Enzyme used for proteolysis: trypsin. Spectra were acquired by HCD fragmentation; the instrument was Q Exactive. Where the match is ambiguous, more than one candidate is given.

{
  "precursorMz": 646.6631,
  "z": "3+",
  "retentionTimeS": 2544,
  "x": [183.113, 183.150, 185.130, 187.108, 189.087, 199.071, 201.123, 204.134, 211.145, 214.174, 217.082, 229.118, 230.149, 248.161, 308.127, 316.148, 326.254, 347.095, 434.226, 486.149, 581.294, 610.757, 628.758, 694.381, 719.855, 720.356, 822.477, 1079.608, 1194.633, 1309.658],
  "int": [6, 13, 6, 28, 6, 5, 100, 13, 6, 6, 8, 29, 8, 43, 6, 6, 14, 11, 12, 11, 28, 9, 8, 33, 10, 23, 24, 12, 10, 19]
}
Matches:
1) ASIDIEDDGSIKIFGETK (confidence 99%)
Mods: none; Elemental formula: C84H136N20O32; Monoisotopic mass: 1936.9630 Da
Matched peaks: 248.161 (y2+); 434.226 (y4+); 581.294 (y5+); 694.381 (y6+); 822.477 (y7+); 1079.608 (y10+); 1194.633 (y11+); 1309.658 (y12+); 719.855 (y13++); 230.149 (y2-H2O+)